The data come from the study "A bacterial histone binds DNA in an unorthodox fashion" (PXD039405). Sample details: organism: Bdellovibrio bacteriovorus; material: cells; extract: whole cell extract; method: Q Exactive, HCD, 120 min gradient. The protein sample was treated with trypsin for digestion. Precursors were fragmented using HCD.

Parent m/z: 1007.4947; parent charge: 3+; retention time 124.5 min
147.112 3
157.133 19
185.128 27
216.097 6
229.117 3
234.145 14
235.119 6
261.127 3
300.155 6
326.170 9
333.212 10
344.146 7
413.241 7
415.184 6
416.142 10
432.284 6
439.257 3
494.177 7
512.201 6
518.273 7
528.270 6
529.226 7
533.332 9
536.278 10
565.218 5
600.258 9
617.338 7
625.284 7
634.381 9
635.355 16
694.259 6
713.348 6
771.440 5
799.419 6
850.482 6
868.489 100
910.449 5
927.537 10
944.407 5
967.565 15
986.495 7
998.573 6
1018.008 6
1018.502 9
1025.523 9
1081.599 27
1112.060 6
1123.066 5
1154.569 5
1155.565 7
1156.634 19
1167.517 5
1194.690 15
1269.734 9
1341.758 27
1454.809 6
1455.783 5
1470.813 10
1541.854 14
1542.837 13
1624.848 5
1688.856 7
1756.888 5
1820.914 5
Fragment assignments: [(147.112, "y1 +K"), (234.145, "y2 +S"), (333.212, "y3 +V"), (432.284, "y4 +V"), (533.332, "y5 +T"), (634.381, "y6 +T"), (771.440, "y7 +H"), (868.489, "y8 +P"), (967.565, "y9 +V"), (1081.599, "y10 +N"), (1194.690, "y11 +L"), (1341.758, "y12 +F"), (1470.813, "y13 +E"), (1541.854, "y14 +A"), (1688.856, "y15 +M(ox)"), (910.449, "y16++ +M"), (1018.008, "y18++ +SQ"), (1154.569, "y21++ +SSV"), (185.128, "b2 +LA"), (413.241, "b4 +ID"), (528.270, "b5 +D"), (713.348, "b7 +NA"), (986.495, "b10 +SSV"), (617.338, "y6-NH3"), (850.482, "y8-H2O"), (625.284, "b6-NH3"), (157.133, "a2"), (216.097, "SQ internal"), (229.117, "ID internal"), (235.119, "PH internal"), (300.155, "AID internal"), (344.146, "IDD internal"), (415.184, "AIDD internal"), (416.142, "DDNA internal"), (494.177, "SQMM(ox) internal"), (635.355, "PHTTVV internal"), (1018.502, "y18++ isotope")]
Sequence: LAIDDNASSVSQMM(ox)AEFLNVPHTTVVSK (70%); LAIDDNASSVSQM(ox)MAEFLNVPHTTVVSK (30%)
Localization is not certain.
Observed mass: 3019.462 Da